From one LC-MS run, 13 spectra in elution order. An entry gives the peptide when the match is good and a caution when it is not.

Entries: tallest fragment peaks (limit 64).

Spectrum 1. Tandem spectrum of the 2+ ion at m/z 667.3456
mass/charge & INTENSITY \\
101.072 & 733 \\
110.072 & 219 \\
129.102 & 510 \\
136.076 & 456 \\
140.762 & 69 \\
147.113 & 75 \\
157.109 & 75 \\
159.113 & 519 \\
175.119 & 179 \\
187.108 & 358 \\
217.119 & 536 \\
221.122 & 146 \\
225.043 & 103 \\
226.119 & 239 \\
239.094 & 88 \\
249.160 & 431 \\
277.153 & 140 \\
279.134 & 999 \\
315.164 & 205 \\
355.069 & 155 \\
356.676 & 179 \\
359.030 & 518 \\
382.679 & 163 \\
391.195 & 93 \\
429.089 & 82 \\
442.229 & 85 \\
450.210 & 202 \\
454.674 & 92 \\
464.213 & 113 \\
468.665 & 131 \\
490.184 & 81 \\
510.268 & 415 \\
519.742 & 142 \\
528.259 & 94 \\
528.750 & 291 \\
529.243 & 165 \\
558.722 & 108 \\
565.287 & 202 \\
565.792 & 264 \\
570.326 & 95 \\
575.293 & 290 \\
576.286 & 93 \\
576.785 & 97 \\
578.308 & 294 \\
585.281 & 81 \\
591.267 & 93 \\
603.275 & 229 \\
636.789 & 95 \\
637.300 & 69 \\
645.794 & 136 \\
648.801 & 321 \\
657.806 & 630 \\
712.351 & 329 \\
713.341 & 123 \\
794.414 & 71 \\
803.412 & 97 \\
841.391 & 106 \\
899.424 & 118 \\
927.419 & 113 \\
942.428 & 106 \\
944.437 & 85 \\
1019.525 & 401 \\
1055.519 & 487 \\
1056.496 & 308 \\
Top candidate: SVQPQSHKPQPT
Probability: 0.99
Also possible: nothing close
Modified residues: none
Bonds covered: 6 of 11
Annotation: 101.07 = imm Q | 110.07 = imm H | 159.11 = a2 | 187.11 = b2 | 217.12 = y2 | 315.16 = b3 | 442.23 = y4 | 450.21 = internal-PQSH | 510.27 = y9²⁺ | 565.29 = y10-H2O²⁺ | 565.79 = y10-H2O²⁺ iso1 | 570.33 = y5 | 578.31 = internal-PQSHK | 794.41 = y7 | 1019.53 = y9

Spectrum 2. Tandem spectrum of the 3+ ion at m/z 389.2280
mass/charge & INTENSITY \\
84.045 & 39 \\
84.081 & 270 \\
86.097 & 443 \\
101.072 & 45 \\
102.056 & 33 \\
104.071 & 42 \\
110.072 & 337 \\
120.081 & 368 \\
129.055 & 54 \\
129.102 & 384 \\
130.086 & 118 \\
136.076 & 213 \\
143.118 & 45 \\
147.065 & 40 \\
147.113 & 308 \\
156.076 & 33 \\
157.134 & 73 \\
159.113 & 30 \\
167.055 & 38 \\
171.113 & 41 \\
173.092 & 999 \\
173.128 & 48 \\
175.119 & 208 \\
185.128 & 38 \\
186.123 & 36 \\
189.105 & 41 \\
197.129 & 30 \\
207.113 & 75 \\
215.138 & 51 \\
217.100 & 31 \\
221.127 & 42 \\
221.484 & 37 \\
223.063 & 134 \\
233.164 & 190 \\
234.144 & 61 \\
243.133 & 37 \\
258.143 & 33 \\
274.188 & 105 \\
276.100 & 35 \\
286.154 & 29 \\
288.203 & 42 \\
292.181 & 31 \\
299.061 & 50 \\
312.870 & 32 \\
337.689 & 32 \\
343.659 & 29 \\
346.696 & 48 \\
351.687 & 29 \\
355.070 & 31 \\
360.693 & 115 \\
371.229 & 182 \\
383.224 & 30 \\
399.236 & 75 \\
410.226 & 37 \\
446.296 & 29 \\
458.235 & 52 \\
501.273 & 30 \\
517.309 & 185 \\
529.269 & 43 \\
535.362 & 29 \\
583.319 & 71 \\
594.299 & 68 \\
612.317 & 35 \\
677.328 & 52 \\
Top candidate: REIPSHVLSK
Probability: 0.99
Also possible: nothing close
Modified residues: none
Bonds covered: 7 of 9
Annotation: 84.05 = imm E-H2O | 84.08 = imm K-NH3 | 86.10 = imm L/I | 102.06 = imm E | 110.07 = imm H | 129.10 = y1-H2O | 130.09 = y1-NH3 | 147.11 = y1 | 215.14 = y4-NH3²⁺ | 234.14 = y2 | 286.15 = b2 | 292.18 = y5²⁺ | 351.69 = b6-H2O²⁺ | 360.69 = b6²⁺ | 383.22 = prec-H2O³⁺ | 399.24 = b3 | 410.23 = b7²⁺ | 446.30 = y4 | 583.32 = b5

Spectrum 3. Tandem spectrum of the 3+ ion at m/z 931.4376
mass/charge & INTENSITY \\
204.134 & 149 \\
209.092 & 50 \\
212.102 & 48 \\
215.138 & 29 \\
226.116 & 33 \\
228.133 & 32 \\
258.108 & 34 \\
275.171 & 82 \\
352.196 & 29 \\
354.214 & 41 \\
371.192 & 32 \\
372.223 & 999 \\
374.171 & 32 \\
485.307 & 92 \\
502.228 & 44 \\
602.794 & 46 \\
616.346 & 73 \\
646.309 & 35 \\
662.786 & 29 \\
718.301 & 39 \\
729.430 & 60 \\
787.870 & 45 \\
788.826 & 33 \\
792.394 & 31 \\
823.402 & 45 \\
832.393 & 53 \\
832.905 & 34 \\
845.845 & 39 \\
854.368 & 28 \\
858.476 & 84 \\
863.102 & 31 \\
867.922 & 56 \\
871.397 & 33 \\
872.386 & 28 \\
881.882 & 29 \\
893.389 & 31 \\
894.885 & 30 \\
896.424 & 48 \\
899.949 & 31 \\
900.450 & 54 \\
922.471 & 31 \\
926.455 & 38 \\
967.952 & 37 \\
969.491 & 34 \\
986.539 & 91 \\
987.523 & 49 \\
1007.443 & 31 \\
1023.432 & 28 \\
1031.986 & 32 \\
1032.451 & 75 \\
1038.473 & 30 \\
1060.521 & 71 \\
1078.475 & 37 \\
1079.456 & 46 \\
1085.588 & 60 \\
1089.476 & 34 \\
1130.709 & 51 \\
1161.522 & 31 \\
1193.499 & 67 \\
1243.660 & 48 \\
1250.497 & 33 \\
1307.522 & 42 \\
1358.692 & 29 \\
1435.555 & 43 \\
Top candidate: GGPPGQFHDNAN(deam)GGQNGTVQEIMIPAGK
Probability: 0.90
Also possible: nothing close
Modified residues: deamidation on N12
Bonds covered: 18 of 27
Annotation: 204.13 = y2 | 212.10 = b3 | 226.12 = internal-PAG | 228.13 = internal-VQ | 258.11 = internal-QE | 275.17 = y3 | 354.21 = y4-H2O | 371.19 = internal-QEI | 372.22 = y4 | 374.17 = internal-EIM | 485.31 = y5 | 502.23 = internal-QEIM | 616.35 = y6 | 718.30 = b15²⁺ | 729.43 = y7 | 845.85 = b18-NH3²⁺ | 854.37 = b18²⁺ | 858.48 = y8 | 893.39 = b9 | 894.89 = b19-H2O²⁺ | 969.49 = y9-NH3 | 986.54 = y9 | 1007.44 = b10 | 1023.43 = b21-H2O²⁺ | 1032.45 = b21²⁺ | 1078.48 = b11 | 1085.59 = y10 | 1193.50 = b12 | 1243.66 = y12 | 1250.50 = b13 | 1307.52 = b14

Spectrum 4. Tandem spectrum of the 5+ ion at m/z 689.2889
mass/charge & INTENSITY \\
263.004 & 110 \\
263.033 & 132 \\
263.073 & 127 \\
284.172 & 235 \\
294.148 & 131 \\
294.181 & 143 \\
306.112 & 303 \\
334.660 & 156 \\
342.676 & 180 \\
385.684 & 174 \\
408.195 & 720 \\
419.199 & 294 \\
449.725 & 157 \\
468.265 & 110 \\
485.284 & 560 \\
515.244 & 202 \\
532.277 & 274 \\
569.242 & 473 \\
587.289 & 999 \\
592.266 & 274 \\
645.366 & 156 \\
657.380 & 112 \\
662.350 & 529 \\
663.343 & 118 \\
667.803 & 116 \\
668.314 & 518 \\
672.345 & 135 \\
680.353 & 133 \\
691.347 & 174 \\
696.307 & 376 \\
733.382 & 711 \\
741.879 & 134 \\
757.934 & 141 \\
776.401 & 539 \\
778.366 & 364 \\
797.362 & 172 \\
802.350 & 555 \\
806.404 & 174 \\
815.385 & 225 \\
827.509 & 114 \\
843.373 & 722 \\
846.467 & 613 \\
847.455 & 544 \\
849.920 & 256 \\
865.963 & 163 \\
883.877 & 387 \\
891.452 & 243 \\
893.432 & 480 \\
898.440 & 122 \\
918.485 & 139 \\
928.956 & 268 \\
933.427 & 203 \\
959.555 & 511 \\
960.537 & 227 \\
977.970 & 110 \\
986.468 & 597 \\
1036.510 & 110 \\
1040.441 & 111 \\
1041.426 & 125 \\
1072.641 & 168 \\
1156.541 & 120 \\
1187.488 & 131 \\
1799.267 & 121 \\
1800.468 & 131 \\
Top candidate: GGYRDFFPE(-h2o)YM(ox)ELCEPQSYCPMHHQDHK
Probability: 0.15
Also possible: GGYRDFFPEYM(ox)E(-h2o)LCEPQSYCPMHHQDHK 0.15; another sequence or form 0.70
Too few site-determining ions to place the modification firmly.
Annotation for the first candidate: 284.17 = y2 | 515.24 = y8²⁺ | 668.31 = a6 | 696.31 = b6 | 802.35 = b13²⁺ | 815.39 = a7 | 843.37 = b7 | 1041.43 = y17²⁺ | 1187.49 = y19-H2O²⁺

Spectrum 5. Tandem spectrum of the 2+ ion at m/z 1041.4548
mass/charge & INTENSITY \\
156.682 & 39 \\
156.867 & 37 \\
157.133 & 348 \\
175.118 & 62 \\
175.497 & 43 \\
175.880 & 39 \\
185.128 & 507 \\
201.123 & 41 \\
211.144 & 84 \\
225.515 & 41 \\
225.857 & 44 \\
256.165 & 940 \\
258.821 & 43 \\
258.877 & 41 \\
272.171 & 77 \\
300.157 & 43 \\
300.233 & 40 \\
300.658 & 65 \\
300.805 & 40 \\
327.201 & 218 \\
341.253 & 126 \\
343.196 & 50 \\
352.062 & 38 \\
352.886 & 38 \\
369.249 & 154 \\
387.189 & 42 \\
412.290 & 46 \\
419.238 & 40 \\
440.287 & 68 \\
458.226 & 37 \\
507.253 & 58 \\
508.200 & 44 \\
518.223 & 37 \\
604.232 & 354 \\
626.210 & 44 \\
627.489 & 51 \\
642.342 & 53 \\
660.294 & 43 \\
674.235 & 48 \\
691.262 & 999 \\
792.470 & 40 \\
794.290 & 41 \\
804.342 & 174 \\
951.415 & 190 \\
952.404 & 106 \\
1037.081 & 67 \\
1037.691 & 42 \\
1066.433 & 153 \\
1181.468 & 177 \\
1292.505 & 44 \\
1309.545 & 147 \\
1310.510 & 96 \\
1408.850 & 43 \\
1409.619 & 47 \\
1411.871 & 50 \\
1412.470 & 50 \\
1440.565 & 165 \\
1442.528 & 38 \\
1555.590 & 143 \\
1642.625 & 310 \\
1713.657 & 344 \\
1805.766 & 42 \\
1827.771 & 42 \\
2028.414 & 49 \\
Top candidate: AIAIASDMQD(-h2o)DFISP(ox)CGACR
Probability: 0.40
Also possible: another sequence or form 0.60
Annotation: 157.13 = a2 | 175.12 = y1 | 185.13 = b2 | 201.12 = internal-IS | 256.17 = b3 | 341.25 = a4 | 343.20 = internal-AIAS | 369.25 = b4 | 387.19 = internal-IASD | 412.29 = a5 | 440.29 = b5 | 642.34 = b7 | 691.26 = y7-H2O | 804.34 = y8-H2O | 951.42 = y9-H2O | 952.40 = y9-NH3 | 1066.43 = y10-H2O | 1181.47 = y11 | 1292.51 = y12-NH3 | 1440.57 = y13 | 1555.59 = y14 | 1642.63 = y15 | 1713.66 = y16

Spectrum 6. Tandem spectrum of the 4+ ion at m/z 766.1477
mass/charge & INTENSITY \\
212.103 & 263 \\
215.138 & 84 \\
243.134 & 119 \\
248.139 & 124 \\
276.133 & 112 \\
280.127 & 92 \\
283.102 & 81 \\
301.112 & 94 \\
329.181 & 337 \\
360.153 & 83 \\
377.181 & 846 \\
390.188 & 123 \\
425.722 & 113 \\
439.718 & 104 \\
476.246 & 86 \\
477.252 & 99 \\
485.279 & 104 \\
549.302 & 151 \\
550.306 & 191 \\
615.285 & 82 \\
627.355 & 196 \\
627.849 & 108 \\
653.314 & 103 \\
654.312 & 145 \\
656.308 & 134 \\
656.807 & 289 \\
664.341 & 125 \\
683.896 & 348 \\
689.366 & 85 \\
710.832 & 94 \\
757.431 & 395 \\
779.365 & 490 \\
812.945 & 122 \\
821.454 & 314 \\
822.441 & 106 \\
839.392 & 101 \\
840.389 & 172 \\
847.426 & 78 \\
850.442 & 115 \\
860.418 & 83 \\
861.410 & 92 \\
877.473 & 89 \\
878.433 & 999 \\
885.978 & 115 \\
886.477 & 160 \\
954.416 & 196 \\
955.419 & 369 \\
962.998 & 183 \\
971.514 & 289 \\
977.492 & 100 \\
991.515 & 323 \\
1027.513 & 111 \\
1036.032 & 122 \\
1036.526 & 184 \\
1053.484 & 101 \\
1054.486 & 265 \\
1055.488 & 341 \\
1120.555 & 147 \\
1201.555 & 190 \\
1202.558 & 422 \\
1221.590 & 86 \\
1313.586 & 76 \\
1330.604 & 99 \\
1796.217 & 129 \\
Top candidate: no confident match

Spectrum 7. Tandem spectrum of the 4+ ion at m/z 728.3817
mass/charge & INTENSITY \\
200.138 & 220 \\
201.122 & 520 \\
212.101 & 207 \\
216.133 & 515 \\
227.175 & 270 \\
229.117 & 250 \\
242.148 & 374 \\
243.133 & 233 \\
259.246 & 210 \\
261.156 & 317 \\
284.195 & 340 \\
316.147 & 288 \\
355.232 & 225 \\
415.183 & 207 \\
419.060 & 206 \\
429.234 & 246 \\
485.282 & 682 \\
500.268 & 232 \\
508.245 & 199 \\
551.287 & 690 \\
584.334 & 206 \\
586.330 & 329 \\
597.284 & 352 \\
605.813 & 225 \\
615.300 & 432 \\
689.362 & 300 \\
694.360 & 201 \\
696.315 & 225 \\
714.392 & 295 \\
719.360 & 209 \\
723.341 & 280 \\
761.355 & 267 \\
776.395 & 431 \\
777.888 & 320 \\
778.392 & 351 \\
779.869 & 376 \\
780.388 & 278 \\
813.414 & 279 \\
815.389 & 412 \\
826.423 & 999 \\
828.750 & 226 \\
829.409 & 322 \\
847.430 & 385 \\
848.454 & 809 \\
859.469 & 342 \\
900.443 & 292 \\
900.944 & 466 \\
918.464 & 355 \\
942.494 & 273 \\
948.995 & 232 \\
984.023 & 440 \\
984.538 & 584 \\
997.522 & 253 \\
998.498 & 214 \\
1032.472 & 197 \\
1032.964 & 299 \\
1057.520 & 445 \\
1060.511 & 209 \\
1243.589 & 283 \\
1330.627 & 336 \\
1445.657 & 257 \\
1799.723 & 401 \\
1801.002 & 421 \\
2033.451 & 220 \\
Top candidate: LALEKANQELGLALDSWDLDFYTKR picked at isotope +1
Probability: 0.90
Also possible: nothing close
Modified residues: none
Bonds covered: 11 of 24
Annotation: 714.39 = y5 | 723.34 = y11²⁺ | 779.87 = y12²⁺ | 815.39 = y13²⁺ | 829.41 = y6 | 900.44 = y15²⁺ | 900.94 = y15²⁺ iso1 | 918.46 = b17-NH3²⁺ | 942.49 = y7 | 997.52 = b9 | 1057.52 = y8 | 1243.59 = y9 | 1330.63 = y10 | 1445.66 = y11

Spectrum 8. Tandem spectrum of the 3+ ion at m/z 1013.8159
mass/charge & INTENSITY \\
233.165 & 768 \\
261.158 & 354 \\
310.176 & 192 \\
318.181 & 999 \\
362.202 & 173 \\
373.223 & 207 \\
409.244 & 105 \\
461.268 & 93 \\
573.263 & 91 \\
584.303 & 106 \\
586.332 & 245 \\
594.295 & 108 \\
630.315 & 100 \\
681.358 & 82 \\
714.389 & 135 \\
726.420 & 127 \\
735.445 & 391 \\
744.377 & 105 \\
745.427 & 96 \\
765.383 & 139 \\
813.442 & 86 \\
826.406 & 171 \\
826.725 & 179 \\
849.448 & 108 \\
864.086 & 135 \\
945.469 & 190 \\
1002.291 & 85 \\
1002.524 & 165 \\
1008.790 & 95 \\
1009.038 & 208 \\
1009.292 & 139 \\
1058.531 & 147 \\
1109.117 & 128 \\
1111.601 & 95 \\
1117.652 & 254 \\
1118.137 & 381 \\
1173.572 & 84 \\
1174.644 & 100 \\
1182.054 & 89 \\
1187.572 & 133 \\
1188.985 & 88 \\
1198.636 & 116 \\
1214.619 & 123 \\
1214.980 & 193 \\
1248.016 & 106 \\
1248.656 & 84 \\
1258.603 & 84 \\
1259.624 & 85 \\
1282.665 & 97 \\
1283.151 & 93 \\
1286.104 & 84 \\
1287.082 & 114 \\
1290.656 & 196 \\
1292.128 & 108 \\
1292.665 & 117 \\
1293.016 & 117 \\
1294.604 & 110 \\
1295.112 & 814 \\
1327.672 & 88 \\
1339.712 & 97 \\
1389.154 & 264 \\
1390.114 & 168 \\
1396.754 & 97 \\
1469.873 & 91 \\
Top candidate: FIGMPESLLYCSLHDPVSPCPAGYVTNK picked at isotope +1
Probability: 0.50
Also possible: another sequence or form 0.50
Annotation: 233.17 = a2 | 261.16 = b2 | 318.18 = b3 | 362.20 = y3 | 461.27 = y4 | 681.36 = y6 | 849.45 = y8 | 1173.57 = y22-H2O²⁺ | 1287.08 = y24-NH3²⁺

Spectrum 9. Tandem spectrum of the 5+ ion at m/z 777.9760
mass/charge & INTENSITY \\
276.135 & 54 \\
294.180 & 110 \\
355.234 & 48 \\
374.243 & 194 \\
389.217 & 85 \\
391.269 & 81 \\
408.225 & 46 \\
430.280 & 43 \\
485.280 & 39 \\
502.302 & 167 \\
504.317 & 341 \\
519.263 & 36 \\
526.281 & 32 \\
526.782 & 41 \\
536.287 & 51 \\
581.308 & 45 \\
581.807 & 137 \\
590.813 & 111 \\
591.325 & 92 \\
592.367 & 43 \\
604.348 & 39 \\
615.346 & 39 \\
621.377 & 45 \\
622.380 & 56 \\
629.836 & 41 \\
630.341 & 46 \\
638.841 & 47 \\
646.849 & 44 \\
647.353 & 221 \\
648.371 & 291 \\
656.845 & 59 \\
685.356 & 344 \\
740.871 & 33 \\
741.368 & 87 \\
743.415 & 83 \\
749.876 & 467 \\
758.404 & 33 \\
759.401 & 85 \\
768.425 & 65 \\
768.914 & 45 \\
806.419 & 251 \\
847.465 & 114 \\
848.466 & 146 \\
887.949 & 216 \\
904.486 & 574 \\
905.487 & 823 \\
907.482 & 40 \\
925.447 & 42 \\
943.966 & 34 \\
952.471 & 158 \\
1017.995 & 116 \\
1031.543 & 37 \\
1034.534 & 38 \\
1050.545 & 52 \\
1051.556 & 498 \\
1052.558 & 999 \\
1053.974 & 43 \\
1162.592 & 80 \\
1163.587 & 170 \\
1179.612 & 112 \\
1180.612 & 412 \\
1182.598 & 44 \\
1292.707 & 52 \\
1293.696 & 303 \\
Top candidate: SVLGGDCLLKFSLDVCEAMEYLEGNNFVHRDLAAR picked at isotope +1
Probability: 0.60
Also possible: another sequence or form 0.40
Annotation: 430.28 = y4 | 590.81 = y10-H2O²⁺ | 656.85 = y11²⁺ | 685.36 = y12²⁺ | 740.87 = y13-H2O²⁺ | 741.37 = y13-NH3²⁺ | 749.88 = y13²⁺ | 806.42 = y14²⁺ | 887.95 = y15²⁺ | 943.97 = y16-NH3²⁺ | 952.47 = y16²⁺ | 1018.00 = y17²⁺

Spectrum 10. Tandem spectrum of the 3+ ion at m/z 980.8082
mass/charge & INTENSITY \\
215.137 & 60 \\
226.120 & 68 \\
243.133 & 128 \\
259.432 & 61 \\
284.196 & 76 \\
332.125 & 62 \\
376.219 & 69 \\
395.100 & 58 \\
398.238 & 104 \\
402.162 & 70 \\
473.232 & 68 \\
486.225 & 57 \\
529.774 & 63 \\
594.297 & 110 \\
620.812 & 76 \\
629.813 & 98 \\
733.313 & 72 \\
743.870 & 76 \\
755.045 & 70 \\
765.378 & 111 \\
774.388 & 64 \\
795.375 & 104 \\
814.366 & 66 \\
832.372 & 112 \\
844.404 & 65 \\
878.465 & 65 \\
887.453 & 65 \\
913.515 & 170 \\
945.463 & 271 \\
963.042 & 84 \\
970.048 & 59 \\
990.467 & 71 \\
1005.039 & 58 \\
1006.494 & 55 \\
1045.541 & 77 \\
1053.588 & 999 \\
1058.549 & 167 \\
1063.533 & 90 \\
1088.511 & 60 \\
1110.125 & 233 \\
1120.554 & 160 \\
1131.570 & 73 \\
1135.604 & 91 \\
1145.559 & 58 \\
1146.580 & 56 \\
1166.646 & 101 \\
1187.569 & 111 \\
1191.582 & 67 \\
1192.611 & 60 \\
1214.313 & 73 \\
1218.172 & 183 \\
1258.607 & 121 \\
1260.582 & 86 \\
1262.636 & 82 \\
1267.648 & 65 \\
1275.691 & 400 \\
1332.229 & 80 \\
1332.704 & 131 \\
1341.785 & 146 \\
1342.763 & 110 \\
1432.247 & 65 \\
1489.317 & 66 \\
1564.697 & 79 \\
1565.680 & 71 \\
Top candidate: EYDEETVRWADAVIAAGGDGTMLLAASK picked at isotope +1
Probability: 0.90
Also possible: nothing close
Modified residues: none
Bonds covered: 7 of 27
Annotation: 376.22 = y4 | 733.31 = b12²⁺ | 1045.54 = y11-H2O | 1063.53 = y11 | 1120.55 = y12 | 1191.58 = y13 | 1262.64 = y14 | 1564.70 = b13

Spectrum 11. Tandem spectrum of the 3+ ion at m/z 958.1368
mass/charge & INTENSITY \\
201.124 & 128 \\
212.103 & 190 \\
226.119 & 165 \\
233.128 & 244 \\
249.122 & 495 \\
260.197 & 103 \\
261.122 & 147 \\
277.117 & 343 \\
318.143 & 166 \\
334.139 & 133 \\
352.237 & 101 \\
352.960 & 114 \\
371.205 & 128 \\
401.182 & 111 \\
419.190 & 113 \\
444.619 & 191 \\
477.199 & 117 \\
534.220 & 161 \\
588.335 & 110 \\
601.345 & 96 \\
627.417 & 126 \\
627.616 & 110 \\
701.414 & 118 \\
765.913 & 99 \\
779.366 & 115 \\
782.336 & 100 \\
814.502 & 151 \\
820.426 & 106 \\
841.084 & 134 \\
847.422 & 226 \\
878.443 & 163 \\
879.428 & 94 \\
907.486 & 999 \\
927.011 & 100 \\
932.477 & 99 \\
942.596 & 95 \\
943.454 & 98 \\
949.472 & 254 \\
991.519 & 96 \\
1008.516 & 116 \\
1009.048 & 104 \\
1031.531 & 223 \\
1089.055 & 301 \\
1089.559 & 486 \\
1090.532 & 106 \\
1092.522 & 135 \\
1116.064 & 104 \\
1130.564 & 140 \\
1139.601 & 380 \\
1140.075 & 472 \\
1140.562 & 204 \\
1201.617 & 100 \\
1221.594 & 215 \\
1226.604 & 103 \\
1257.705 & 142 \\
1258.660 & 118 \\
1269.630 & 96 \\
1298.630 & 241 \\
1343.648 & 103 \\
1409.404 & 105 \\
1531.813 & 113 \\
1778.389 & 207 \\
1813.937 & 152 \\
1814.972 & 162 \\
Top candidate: FEGPYTDFTPWTTEEQKLLEQALK picked at isotope +1
Probability: 0.60
Also possible: another sequence or form 0.40
Annotation: 249.12 = a2 | 260.20 = y2 | 277.12 = b2 | 318.14 = internal-GPY | 334.14 = b3 | 419.19 = internal-GPYT | 477.20 = internal-PYTD | 588.34 = y5 | 701.41 = y6 | 765.91 = y13²⁺ | 814.50 = y7 | 907.49 = y15²⁺ | 942.60 = y8 | 1031.53 = y17²⁺ | 1089.06 = y18²⁺ | 1089.56 = y18²⁺ iso1 | 1130.56 = y19-H2O²⁺ | 1139.60 = y19²⁺ | 1269.63 = y21²⁺ | 1813.94 = y15

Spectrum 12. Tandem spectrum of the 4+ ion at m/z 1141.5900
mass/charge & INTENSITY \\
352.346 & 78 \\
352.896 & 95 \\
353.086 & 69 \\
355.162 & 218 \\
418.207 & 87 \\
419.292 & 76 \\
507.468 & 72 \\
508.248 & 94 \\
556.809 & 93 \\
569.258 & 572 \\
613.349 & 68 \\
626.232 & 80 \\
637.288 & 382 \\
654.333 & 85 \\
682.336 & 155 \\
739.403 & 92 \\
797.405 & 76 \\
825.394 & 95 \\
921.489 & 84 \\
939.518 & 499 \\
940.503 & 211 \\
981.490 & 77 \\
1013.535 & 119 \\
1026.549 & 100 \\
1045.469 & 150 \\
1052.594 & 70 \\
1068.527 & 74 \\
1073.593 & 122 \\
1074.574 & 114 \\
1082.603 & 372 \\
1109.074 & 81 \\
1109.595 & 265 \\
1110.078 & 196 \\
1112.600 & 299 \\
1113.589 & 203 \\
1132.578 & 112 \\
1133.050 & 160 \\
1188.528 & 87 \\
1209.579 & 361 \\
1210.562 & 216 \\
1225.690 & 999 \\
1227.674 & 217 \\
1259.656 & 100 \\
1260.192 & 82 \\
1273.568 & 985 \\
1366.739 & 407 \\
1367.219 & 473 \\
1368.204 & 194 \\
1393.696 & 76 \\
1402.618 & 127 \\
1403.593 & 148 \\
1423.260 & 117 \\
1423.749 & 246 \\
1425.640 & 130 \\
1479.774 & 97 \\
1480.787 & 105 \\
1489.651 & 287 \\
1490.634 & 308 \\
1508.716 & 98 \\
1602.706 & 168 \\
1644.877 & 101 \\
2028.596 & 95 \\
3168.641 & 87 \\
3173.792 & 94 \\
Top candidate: SNNLTDRIVVIPGKVEEVSLPEQ(deam)VDIIISEPMGYM(ox)LFNER picked at isotope +2
Probability: 0.45
Also possible: SNNLTDRIVVIPGKVEEVSLPEQVDIIISEPMGYM(ox)LFNER picked at isotope +3 0.40
A deamidated peptide is hard to tell from a heavier isotope of the unmodified one.
Annotation for the first candidate: 418.21 = y3 | 556.81 = b10²⁺ | 613.35 = b11²⁺ | 637.29 = y10²⁺ | 825.39 = y6 | 1013.54 = b9 | 1045.47 = y8 | 1073.59 = b20-H2O²⁺ | 1082.60 = b20²⁺ | 1112.60 = b10 | 1209.58 = y10-CH4SO | 1225.69 = b11 | 1260.19 = b23²⁺ | 1273.57 = y10 | 1367.22 = b25²⁺ | 1402.62 = y11 | 1423.75 = b26²⁺ | 1425.64 = y12-CH4SO | 1489.65 = y12 | 1602.71 = y13 | 1644.88 = b30²⁺

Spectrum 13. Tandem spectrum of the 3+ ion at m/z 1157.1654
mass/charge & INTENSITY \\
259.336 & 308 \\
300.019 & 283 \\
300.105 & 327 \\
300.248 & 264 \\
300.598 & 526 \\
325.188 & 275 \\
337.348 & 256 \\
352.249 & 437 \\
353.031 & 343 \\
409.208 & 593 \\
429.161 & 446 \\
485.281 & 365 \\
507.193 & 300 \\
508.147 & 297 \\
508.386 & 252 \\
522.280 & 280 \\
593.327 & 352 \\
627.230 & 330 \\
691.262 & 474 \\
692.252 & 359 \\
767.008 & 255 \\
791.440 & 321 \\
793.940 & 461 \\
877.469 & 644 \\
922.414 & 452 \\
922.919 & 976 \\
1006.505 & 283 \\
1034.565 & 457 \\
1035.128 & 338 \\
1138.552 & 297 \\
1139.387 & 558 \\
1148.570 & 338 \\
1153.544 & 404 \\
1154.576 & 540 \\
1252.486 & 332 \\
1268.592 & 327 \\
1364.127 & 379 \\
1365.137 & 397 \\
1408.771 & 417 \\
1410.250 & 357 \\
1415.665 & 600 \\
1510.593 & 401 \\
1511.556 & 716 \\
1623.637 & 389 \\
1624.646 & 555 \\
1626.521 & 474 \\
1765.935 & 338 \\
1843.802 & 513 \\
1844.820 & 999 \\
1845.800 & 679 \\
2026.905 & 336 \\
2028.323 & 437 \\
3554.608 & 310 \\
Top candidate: NKDDECFGDDIEEIPDTDFDFEGNLALFDK picked at isotope +3
Probability: 0.90
Also possible: nothing close
Modified residues: none
Bonds covered: 12 of 29
Annotation: 409.21 = y3 | 429.16 = internal-PDTD | 522.28 = y4 | 593.33 = y5 | 691.26 = b12²⁺ | 877.47 = y8 | 922.41 = y16²⁺ | 922.92 = y16²⁺ iso1 | 1006.51 = y9 | 1139.39 = b10 | 1252.49 = b11 | 1268.59 = y11 | 1415.67 = y12 | 1510.59 = b13 | 1623.64 = b14 | 1624.65 = b14 iso1 | 1843.80 = y16 | 1844.82 = y16 iso1

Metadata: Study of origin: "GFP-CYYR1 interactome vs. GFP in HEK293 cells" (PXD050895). Biological source: Homo sapiens. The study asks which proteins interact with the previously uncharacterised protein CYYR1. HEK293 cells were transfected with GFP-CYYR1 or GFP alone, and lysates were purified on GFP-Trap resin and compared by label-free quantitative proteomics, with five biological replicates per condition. The sample: strain: HEK293; material: cell lysate; extract: GFP-Trap affinity pull-down. The sample was digested using trypsin. Mass spectrometer: Q Exactive HF-X. Fragmentation method: HCD.